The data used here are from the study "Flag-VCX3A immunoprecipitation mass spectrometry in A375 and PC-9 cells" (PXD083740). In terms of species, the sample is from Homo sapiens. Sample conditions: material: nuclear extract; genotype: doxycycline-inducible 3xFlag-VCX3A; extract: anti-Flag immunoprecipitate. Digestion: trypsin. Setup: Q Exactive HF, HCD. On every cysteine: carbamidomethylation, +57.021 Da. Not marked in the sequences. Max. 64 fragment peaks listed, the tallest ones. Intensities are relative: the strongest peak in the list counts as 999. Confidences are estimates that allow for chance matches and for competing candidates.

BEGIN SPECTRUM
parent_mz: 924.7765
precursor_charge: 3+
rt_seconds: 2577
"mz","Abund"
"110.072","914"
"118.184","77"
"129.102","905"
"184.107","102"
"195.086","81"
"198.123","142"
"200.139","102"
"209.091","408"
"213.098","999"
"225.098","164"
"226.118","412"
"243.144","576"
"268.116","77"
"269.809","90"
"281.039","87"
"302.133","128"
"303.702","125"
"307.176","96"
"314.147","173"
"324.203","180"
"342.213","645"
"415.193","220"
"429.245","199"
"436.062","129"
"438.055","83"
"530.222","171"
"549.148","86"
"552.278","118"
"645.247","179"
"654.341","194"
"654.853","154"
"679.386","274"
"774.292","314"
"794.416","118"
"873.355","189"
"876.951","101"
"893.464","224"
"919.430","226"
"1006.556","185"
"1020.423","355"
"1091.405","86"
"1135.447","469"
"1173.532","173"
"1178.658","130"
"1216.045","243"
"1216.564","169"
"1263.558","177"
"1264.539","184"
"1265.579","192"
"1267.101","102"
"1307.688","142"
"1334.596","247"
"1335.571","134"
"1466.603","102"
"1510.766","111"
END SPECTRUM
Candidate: NKVSHIDVITAEMAKDFVEDDTTHG (0.98)
Mods: none
Molecular formula: C118H186N32O43S
Monoisotopic mass: 2771.3072 Da
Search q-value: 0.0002
From protein: Structural maintenance of chromosomes protein 3 (SMC3, Q9UQE7)
Location: 1193-1217
Neutral mass: 2771.308 Da
Order not shown by the fragments: N1-K2, H5-I6, V8-I9, T10-A11, H24-G25
Peak identities:
- 110.07: immonium H
- 195.09: y2-H2O
- 200.14: internal AK
- 213.10: y2
- 225.10: internal SH
- 226.12: b2-NH3
- 243.14: b2
- 302.13: internal TAE
- 314.15: y3
- 324.20: b3-H2O
- 342.21: b3
- 415.19: y4
- 429.25: b4
- 530.22: y5
- 645.25: y6
- 654.34: b12 2+
- 679.39: b6
- 774.29: y7
- 794.42: b7
- 873.36: y8
- 876.95: b16 2+
- 1006.56: b9
- 1020.42: y9
- 1135.45: y10
- 1178.66: b11
- 1216.05: y22 2+
- 1263.56: y11
- 1265.58: y23 2+
- 1307.69: b12
- 1334.60: y12